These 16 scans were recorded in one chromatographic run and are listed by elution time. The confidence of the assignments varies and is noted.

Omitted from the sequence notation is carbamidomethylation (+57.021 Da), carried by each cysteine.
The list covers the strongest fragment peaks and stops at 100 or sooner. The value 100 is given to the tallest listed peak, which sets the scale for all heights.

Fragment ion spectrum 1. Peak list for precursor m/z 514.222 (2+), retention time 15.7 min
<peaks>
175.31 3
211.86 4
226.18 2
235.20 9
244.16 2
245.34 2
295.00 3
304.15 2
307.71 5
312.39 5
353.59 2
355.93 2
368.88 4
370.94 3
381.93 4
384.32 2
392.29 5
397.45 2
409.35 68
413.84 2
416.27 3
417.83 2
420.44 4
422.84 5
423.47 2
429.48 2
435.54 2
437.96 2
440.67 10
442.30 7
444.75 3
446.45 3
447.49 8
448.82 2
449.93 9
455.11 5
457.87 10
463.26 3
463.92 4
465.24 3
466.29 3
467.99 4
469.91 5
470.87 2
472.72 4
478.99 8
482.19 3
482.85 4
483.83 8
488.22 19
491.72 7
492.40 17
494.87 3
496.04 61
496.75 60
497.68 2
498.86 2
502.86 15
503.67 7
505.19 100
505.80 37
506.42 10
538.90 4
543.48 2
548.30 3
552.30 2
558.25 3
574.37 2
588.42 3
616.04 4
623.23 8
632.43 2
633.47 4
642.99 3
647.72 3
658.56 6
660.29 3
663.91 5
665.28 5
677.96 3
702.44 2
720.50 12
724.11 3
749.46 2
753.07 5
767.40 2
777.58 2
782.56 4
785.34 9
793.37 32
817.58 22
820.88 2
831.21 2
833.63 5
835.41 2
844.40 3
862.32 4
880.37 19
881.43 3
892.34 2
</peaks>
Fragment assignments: none made
Candidate sequences: not identified

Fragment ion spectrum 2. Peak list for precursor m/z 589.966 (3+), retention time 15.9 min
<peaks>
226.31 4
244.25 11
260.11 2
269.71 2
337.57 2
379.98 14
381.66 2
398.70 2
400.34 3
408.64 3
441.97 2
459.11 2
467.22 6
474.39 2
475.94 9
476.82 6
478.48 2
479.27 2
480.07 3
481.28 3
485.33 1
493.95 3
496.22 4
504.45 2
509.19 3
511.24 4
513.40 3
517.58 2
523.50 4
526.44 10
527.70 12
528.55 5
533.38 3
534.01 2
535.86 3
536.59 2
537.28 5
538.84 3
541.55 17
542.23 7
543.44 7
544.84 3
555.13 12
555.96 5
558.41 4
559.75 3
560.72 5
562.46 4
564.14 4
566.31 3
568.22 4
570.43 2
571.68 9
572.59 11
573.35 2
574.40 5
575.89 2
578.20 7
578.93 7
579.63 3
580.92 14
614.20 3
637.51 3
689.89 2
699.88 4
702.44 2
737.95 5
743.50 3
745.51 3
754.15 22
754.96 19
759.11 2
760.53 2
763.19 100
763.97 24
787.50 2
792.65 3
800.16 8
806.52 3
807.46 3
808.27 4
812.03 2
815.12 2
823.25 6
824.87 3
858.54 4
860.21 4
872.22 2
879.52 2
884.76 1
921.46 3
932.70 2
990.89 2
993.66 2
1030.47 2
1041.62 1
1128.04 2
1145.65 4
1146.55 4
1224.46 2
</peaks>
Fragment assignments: none made
Candidate sequences: no confident match

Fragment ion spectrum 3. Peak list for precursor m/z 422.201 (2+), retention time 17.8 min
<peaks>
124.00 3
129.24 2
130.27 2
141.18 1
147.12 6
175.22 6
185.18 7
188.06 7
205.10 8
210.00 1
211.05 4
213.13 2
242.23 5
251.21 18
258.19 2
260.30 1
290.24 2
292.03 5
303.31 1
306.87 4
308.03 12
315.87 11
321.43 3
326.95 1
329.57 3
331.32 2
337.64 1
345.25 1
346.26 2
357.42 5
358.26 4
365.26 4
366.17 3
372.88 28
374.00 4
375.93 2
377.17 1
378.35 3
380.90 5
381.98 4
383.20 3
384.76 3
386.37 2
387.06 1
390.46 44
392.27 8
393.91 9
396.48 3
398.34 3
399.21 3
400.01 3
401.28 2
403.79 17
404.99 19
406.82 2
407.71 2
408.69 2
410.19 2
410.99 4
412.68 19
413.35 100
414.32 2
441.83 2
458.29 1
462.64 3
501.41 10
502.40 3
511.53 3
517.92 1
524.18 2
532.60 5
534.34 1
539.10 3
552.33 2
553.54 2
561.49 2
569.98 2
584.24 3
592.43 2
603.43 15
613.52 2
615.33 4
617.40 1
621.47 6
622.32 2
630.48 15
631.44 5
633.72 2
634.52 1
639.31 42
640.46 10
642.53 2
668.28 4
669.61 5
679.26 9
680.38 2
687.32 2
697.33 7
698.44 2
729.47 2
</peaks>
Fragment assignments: {"147.12": "y1", "205.10": "b2", "242.23": "y2-H2O", "292.03": "b3", "393.91": "y6++", "413.35": "parent-H2O++", "552.33": "y4", "584.24": "b5", "639.31": "y5", "640.46": "y5 isotope", "679.26": "b6-H2O", "680.38": "b6-H2O isotope", "697.33": "b6", "698.44": "b6 isotope"}
Candidate sequences:
* GM[Oxidation]SEYLK (65%)

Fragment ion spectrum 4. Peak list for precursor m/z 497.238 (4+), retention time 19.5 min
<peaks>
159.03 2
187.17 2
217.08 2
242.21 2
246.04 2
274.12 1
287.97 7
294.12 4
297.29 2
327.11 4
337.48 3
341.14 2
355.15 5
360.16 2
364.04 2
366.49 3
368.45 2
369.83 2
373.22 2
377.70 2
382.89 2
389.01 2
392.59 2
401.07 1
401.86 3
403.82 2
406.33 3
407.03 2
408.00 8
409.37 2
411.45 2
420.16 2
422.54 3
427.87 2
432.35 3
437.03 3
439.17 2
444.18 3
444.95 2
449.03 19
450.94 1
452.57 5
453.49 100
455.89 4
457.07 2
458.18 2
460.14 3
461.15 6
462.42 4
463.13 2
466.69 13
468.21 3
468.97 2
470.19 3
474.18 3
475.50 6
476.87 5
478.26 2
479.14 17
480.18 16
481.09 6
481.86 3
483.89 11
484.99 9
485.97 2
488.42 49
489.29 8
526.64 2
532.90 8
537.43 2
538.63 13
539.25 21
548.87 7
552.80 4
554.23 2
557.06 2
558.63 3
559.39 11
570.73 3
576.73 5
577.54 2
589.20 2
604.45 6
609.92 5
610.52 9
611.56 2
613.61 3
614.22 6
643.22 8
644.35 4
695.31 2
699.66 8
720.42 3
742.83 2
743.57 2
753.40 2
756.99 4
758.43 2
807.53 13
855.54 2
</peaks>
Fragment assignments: {"294.12": "y2", "466.69": "y12+++", "474.18": "b5", "538.63": "y14+++", "589.20": "b6", "807.53": "y14++"}
Candidate sequences:
* SATITDDGESPHPLRDM[Oxidation]K (99%)
Chemical formula: C81H132N24O32S; Cleavages seen: 4 of 17

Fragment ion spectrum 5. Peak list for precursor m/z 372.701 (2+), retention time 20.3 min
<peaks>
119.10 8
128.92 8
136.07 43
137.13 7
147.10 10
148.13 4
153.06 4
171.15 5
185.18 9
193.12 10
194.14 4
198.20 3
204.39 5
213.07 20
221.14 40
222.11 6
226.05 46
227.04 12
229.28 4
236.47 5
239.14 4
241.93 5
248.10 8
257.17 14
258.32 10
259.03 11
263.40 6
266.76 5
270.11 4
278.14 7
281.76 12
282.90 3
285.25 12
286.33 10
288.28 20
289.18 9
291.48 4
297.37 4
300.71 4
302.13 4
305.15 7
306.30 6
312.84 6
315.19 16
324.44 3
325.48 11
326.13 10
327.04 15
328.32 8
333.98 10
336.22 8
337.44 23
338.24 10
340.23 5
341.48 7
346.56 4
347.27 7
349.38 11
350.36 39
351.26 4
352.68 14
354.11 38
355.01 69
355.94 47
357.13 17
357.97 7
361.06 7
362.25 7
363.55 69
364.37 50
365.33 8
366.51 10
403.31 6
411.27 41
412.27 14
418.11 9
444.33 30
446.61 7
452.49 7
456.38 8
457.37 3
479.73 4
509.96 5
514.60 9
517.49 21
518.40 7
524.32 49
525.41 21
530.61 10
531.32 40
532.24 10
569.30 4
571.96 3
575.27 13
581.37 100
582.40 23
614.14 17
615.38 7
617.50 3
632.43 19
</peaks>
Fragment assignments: none made
Candidate sequences: unidentified

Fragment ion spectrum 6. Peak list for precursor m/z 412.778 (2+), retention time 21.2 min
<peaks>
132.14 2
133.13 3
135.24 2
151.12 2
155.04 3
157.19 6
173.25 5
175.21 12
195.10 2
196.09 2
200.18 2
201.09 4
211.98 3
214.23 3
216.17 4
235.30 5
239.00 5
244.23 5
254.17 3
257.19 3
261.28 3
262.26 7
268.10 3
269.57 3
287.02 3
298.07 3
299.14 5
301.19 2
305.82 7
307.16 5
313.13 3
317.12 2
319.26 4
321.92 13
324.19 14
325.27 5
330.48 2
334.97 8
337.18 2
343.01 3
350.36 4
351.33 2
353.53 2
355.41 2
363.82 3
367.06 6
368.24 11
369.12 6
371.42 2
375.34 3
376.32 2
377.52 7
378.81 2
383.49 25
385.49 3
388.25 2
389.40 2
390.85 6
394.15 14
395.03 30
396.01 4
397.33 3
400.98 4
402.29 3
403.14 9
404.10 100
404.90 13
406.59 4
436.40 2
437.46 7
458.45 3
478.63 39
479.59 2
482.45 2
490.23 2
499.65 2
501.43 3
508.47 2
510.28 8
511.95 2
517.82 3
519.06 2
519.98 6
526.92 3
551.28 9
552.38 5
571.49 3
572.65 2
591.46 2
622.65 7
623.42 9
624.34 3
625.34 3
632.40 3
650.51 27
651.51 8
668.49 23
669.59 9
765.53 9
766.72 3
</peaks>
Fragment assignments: none made
Candidate sequences: no confident match

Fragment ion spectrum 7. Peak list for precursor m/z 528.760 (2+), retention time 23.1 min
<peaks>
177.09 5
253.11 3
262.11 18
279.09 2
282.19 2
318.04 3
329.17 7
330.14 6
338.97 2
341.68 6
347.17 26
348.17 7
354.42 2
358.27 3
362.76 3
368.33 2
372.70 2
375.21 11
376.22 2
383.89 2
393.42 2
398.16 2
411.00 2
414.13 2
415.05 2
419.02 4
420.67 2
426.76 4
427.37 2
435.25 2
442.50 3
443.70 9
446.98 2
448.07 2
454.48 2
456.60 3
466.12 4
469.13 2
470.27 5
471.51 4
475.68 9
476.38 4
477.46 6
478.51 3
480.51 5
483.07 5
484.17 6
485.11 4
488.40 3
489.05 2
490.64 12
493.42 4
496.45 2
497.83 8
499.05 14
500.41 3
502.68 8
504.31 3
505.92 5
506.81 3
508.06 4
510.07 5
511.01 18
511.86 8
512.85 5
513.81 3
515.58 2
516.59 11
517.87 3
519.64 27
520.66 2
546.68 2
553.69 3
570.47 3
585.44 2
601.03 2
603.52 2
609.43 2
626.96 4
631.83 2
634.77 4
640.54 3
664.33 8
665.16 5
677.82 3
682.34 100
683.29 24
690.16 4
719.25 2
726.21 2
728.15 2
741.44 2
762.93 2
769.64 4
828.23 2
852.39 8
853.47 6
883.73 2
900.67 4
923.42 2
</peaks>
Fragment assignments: {"177.09": "a2", "262.11": "b3", "347.17": "a4", "375.21": "b4", "376.22": "b4 isotope", "470.27": "y4", "519.64": "parent-H2O++", "664.33": "y6-H2O", "665.16": "y6-H2O isotope", "682.34": "y6", "683.29": "y6 isotope", "852.39": "y8"}
Candidate sequences:
* GFGIPDGEHK (85%)
Chemical formula: C47H69N13O15; Cleavages seen: 4 of 9

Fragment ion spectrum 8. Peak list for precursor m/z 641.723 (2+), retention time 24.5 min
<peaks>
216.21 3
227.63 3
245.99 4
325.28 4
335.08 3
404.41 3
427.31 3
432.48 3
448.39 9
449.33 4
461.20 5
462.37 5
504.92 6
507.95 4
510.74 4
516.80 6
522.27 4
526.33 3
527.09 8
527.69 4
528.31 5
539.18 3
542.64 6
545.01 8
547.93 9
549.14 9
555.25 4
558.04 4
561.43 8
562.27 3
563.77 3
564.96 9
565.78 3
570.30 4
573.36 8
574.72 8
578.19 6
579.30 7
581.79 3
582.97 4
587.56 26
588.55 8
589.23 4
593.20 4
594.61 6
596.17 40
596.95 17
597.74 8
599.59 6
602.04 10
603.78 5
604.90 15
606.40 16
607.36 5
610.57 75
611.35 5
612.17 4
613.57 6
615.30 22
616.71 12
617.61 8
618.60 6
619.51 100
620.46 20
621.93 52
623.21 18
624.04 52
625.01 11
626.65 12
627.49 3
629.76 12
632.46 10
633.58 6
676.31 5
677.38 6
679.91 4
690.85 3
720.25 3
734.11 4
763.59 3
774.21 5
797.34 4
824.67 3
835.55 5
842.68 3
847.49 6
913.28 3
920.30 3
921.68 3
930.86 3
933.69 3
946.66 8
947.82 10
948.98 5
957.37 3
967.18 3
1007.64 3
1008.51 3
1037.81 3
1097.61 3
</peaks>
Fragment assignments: none made
Candidate sequences: unassigned

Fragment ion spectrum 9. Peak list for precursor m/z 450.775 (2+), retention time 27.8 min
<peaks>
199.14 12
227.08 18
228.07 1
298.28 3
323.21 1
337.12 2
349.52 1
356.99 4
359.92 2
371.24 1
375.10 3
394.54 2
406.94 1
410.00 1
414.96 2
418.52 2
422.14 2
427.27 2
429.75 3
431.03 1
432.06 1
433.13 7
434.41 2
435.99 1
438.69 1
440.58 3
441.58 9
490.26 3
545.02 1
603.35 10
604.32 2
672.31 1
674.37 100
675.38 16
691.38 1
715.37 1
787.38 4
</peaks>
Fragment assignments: {"199.14": "a2", "227.08": "b2", "298.28": "b3", "375.10": "y3", "441.58": "parent-H2O++", "490.26": "y4", "603.35": "y5", "604.32": "y5 isotope", "674.37": "y6", "675.38": "y6 isotope", "787.38": "y7"}
Candidate sequences:
* LLAIDVEK (85%)
Chemical formula: C41H73N9O13; Cleavages seen: 5 of 7

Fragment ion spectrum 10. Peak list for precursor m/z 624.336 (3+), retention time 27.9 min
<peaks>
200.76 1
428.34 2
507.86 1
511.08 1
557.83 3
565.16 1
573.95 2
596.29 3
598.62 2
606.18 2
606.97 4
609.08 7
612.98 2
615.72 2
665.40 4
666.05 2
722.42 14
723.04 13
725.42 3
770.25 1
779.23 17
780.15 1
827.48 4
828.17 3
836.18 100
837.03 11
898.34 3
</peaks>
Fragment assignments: {"557.83": "y14+++", "609.08": "y10++", "665.40": "y11++", "722.42": "y12++", "779.23": "y13++", "836.18": "y14++"}
Candidate sequences:
* SLNINLTTEEREQVPK (90%)
Chemical formula: C79H135N23O29; Cleavages seen: 5 of 15

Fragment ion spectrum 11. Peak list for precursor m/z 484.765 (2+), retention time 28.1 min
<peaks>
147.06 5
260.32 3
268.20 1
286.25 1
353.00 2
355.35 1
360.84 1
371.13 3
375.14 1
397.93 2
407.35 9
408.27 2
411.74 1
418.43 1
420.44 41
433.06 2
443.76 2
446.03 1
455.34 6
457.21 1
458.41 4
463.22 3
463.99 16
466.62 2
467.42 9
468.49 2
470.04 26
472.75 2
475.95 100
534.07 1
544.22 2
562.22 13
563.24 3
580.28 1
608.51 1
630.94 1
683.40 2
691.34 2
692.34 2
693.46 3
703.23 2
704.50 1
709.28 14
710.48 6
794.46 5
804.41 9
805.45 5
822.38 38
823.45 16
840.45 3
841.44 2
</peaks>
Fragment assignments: {"147.06": "y1", "407.35": "y3", "408.27": "y3 isotope", "420.44": "y6++", "433.06": "b3", "475.95": "parent-H2O++", "544.22": "b4-H2O", "562.22": "b4", "563.24": "b4 isotope", "683.40": "y5", "691.34": "b5-H2O", "709.28": "b5", "710.48": "b5 isotope", "794.46": "a6", "804.41": "b6-H2O", "822.38": "b6", "823.45": "b6 isotope"}
Candidate sequences:
* ERFEFLK (90%)
Chemical formula: C46H69N11O12; Cleavages seen: 6 of 6

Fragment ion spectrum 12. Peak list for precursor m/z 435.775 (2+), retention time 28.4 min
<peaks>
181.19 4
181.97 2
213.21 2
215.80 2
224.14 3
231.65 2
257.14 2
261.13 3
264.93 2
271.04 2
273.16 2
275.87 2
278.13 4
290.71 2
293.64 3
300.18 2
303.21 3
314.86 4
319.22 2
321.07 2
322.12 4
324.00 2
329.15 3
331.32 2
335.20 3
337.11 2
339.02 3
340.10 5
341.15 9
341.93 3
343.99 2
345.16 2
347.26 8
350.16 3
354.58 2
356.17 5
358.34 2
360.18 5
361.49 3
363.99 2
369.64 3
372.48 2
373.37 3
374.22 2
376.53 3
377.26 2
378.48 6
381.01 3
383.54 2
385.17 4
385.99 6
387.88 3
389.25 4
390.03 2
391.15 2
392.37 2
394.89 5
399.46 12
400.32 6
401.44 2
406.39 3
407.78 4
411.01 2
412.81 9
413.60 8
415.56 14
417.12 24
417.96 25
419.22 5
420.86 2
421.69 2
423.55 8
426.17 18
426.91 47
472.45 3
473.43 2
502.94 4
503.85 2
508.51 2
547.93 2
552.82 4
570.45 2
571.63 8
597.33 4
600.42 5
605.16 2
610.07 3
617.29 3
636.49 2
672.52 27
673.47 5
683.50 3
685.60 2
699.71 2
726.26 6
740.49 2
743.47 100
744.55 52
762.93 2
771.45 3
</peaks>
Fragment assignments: none made
Candidate sequences: none found

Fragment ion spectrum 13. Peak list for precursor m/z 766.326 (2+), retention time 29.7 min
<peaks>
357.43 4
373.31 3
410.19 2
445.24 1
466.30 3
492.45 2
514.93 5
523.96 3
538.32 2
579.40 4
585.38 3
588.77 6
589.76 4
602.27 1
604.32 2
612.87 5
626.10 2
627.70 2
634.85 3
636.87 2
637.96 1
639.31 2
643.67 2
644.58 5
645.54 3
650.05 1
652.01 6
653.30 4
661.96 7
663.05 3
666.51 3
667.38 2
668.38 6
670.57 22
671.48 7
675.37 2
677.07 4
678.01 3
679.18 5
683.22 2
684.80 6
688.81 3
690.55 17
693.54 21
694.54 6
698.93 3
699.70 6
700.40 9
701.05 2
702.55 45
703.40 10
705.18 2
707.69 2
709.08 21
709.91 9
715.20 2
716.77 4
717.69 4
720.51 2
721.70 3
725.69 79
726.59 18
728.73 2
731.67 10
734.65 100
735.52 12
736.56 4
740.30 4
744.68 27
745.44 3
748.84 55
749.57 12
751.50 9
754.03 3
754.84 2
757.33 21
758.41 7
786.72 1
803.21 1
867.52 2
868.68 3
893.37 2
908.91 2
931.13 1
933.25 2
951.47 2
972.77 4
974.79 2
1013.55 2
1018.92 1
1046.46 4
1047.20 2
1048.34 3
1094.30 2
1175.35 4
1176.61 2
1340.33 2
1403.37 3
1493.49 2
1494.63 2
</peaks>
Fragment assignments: none made
Candidate sequences: no confident match

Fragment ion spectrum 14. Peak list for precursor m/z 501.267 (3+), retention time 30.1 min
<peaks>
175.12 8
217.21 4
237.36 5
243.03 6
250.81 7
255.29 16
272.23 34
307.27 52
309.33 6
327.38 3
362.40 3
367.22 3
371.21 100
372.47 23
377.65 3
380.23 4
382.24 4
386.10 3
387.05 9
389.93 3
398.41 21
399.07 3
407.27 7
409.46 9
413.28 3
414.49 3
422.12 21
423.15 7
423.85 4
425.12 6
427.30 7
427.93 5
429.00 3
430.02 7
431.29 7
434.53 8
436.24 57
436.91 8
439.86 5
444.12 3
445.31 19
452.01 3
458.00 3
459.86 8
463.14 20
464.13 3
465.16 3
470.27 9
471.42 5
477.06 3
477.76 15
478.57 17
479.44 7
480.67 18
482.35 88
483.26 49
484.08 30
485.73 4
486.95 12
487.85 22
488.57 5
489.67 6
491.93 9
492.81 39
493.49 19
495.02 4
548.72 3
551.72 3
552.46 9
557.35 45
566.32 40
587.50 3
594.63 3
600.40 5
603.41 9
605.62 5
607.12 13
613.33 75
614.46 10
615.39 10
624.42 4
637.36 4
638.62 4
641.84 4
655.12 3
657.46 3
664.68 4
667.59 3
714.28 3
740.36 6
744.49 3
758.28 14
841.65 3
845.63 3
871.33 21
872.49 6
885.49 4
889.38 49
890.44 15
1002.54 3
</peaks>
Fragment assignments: {"175.12": "y1", "272.23": "y2", "307.27": "y5++", "371.21": "y3", "436.24": "b8-H2O++", "445.31": "b8++", "557.35": "b10-H2O++", "566.32": "b10++", "600.40": "b5", "613.33": "y5", "614.46": "y5 isotope", "657.46": "b6", "744.49": "y6", "758.28": "b7", "871.33": "b8-H2O", "872.49": "b8-H2O isotope", "889.38": "b8", "890.44": "b8 isotope", "1002.54": "b9"}
Candidate sequences:
* VHYTVGTMIEVPR (99%)
Chemical formula: C67H108N18O19S; Cleavages seen: 8 of 12

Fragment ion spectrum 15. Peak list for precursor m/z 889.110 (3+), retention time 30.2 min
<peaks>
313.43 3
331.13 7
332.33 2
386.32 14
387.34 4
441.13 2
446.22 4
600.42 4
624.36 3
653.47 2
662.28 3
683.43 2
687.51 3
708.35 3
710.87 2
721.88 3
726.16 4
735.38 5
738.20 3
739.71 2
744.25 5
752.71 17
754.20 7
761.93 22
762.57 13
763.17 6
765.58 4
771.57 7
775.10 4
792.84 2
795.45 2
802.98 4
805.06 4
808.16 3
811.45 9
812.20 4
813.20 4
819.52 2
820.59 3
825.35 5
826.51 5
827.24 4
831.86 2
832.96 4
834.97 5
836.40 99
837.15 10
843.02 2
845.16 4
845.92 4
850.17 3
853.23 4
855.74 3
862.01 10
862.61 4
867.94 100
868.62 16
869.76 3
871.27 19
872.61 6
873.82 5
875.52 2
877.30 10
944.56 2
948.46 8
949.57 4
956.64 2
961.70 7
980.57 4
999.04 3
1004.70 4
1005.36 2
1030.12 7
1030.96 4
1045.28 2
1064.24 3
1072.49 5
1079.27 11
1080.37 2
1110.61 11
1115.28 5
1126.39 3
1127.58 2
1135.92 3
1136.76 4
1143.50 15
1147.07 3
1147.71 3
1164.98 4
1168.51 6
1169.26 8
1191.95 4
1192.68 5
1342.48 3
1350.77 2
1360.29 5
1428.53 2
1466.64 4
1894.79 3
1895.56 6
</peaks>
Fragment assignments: {"331.13": "y2", "386.32": "y6++", "446.22": "y3", "744.25": "b7", "761.93": "y13++", "771.57": "y6", "811.45": "y14++", "871.27": "y15-H2O++ or y15-NH3++", "961.70": "y16++", "1004.70": "b18++", "1030.12": "y17++", "1110.61": "b20++", "1143.50": "b10", "1147.07": "y19++", "1466.64": "b13", "1894.79": "b17"}
Candidate sequences:
* STAISM[Oxidation]HYHVPPEIISDLPDDRR (90%)
Chemical formula: C115H181N33O38S; Cleavages seen: 10 of 22

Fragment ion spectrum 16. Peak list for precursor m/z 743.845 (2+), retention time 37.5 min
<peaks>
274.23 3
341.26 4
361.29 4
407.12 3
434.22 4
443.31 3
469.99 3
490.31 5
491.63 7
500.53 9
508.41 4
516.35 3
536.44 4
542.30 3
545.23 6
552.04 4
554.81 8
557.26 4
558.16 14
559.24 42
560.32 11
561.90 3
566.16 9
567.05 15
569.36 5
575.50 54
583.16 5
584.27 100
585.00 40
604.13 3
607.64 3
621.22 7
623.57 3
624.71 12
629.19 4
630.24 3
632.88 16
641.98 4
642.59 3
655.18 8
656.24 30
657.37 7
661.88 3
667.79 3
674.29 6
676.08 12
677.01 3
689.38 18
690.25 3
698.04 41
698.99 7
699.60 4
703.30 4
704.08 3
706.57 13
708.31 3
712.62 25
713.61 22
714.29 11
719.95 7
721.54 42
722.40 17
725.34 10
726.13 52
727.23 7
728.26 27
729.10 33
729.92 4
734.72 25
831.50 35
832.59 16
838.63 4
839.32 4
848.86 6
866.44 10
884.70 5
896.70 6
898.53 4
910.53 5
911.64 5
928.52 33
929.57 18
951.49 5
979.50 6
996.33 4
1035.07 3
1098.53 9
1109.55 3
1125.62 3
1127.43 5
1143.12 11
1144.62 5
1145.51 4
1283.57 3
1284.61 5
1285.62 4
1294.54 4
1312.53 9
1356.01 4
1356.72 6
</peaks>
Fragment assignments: none made
Candidate sequences: unassigned

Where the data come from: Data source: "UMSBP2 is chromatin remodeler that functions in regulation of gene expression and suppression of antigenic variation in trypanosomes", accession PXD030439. The sample originates from Trypanosoma brucei. Conditions of this sample: material: cell lysate; treatment: affinity pull-down with TbUMSBP2 bait; extract: high-salt eluate, SDS-PAGE gel band, tryptic digest. Peptides were generated by digestion with trypsin. Data were collected with CID fragmentation on LTQ Orbitrap. Expect fragment mass errors of up to 0.5 m/z.